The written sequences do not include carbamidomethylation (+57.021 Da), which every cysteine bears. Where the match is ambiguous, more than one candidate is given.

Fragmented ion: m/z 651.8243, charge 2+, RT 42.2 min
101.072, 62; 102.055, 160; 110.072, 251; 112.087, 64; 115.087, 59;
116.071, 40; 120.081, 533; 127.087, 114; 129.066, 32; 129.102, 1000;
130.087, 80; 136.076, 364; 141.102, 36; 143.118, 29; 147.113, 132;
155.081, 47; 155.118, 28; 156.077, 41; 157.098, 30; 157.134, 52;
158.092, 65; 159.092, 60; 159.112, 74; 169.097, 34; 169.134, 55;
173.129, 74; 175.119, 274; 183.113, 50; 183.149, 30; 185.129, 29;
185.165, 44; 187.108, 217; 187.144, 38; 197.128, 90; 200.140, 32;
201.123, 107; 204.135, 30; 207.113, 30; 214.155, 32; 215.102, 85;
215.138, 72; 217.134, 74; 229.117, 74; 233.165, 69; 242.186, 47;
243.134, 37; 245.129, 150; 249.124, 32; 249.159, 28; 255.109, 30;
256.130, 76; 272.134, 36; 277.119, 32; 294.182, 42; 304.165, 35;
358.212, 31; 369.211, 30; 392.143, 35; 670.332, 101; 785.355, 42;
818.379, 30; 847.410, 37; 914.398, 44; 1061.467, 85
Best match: LKFEDYFANR
Estimated confidence: good
Modifications: none
Formula: C61H87N15O17
Calculated mass: 1301.6404 Da
Measured neutral mass: 1301.634 Da
Residues the ladder does not order: L1-K2, Y6-N9
Peak annotations:
m/z 102.055: imm. E
m/z 112.087: imm. R-NH3
m/z 120.081: imm. F
m/z 136.076: imm. Y
m/z 158.092: y1-NH3
m/z 175.119: y1
m/z 242.186: b2
m/z 272.134: y2-NH3
m/z 392.143: int. FED
m/z 670.332: y5
m/z 785.355: y6
m/z 914.398: y7
m/z 1061.467: y8

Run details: The enzyme used for digestion was trypsin. Fragmentation = HCD.